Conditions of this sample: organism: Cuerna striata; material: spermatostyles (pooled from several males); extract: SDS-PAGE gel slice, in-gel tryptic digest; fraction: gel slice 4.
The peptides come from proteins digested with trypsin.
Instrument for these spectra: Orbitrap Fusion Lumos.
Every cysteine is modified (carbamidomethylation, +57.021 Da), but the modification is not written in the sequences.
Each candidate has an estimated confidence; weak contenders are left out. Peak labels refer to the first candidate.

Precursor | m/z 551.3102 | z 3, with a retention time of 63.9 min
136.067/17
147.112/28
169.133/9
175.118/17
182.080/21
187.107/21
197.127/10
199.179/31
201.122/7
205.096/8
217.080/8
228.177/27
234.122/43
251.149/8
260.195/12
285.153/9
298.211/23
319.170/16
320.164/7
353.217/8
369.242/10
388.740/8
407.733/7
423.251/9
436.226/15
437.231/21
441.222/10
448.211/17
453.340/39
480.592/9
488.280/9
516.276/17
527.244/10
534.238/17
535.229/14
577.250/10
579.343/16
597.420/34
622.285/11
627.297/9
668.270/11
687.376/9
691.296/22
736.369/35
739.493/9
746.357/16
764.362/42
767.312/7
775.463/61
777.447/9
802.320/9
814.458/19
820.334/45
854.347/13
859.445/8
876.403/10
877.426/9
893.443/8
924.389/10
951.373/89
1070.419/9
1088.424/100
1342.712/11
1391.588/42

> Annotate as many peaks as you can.
y7 775.46
b7 764.36
a7 736.37
y1 147.11
b7-H2O 746.36
y5 579.34
y2 260.20
b6 627.30
y3 423.25
b2 217.08

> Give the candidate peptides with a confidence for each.
TDNKAPHLPVGVYIK
Match confidence: very strong, 99%
Further peaks fit a co-eluting peptide: NFGFVHMENEESGR (3+, m/z 551.58): y1 175.12, y3 319.17, y4 448.21, y5 577.25, y6 691.30, y7 820.33, y8 951.37, y12 1391.59